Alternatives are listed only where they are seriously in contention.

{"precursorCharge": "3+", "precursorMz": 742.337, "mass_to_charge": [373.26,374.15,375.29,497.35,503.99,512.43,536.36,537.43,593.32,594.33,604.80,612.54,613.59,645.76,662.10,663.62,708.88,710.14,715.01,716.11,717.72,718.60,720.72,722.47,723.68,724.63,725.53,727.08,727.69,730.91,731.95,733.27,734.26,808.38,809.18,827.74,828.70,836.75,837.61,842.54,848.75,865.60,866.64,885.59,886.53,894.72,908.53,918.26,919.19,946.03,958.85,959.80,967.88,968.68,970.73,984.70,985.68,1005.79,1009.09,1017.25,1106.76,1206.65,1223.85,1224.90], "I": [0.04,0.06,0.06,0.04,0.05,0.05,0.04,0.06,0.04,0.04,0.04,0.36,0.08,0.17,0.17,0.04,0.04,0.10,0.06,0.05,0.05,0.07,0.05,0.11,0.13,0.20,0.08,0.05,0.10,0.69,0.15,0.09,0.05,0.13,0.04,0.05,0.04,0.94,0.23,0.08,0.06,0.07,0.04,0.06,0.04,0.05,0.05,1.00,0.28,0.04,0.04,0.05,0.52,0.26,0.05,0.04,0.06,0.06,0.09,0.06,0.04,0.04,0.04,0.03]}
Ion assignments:
m/z 512.43: y4
m/z 727.69: y6 +NT
m/z 842.54: y7 +D
m/z 1005.79: y8 +Y
m/z 1223.85: y9 +W(diox)
m/z 612.54: y9++
m/z 662.10: y10++ +V
m/z 836.75: y13++ +GEY
m/z 918.26: y14++ +Y
m/z 967.88: y15++ +V
m/z 645.76: y15+++
m/z 537.43: b4-NH3
m/z 722.47: b6-H2O
m/z 885.59: b7-H2O
m/z 1224.90: y9 isotope
Proposed peptides:
1. QYVYGEYVW(diox)YDNTHTVR	90%
Modified residues: dioxidation on W9
Calculated mass: 2223.9861 Da
Bond coverage: 9 of 16
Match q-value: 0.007
Observed mass: 2223.989 Da
Order taken from the database: Q1-Y2, G5-Y7, N12-T13, H14-R17

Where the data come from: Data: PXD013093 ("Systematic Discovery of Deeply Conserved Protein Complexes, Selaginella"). The sample comes from Selaginella moellendorffii. Sample details: run type: fraction series; material: green tissue; extract: native protein extract, size exclusion chromatography; fraction: SEC fraction 33. Digestion enzyme: trypsin. The mass spectrometer was Orbitrap Fusion Lumos. Fragment tolerance: 0.5 m/z.